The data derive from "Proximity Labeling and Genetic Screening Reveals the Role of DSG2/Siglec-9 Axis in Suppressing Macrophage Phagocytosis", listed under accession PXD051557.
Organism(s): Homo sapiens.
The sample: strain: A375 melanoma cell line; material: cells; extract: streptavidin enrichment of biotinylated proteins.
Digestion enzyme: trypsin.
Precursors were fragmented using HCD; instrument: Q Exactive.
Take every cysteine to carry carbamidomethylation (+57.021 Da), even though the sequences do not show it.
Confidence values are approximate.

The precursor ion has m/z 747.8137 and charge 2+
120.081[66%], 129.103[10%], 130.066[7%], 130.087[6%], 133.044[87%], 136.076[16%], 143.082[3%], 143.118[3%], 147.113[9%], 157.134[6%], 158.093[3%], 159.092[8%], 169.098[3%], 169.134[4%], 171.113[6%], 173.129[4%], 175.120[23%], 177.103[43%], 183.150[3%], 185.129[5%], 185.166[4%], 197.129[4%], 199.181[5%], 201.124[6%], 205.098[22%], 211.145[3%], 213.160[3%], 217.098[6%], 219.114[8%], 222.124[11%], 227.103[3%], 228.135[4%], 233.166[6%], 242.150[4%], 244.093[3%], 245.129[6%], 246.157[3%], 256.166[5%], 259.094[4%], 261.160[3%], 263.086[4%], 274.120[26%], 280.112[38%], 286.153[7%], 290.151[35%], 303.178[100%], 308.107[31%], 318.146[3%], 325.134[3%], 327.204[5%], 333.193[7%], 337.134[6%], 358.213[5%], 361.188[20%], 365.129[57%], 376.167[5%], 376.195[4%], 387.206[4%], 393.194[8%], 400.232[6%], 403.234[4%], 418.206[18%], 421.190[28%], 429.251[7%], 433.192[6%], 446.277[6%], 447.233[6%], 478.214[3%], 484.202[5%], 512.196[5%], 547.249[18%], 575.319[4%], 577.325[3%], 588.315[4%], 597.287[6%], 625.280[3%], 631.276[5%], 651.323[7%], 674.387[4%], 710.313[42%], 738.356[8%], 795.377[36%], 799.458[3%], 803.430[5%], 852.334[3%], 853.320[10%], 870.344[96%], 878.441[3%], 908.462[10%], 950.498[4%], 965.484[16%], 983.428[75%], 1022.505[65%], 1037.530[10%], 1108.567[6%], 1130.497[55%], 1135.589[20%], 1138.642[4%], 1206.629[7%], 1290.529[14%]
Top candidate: GFCFLCYEDQR
Estimated confidence: firm
Mods: only the fixed ones | Theoretical neutral mass: 1493.6068 Da | Precursor mass error: +4.1 ppm | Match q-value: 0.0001 | From protein: RNA-binding motif protein, X-linked 2 (RBMX2, Q9Y388) | Position in protein: 78-88 | Species: Homo sapiens | Measured neutral mass: 1493.613 Da
Ions assigned:
  175.120 y1
  303.178 y2
  418.206 y3
  547.249 y4
  710.313 y5
  870.344 y6
  983.428 y7
  1130.497 y8
  1290.529 y9
  205.098 b2
  365.129 b3
  512.196 b4
  625.280 b5
  158.093 y1-NH3
  286.153 y2-NH3
  852.334 y6-H2O
  853.320 y6-NH3
  177.103 a2
  337.134 a3
  484.202 a4
  597.287 a5
  233.166 int(FL-CO)
  244.093 int(DQ)
  261.160 int(FL)
  280.112 int(FC-CO)
  308.107 int(FC)
  421.190 int(CFL)
  120.081 F immonium
  133.044 C(cam) immonium
  136.076 Y immonium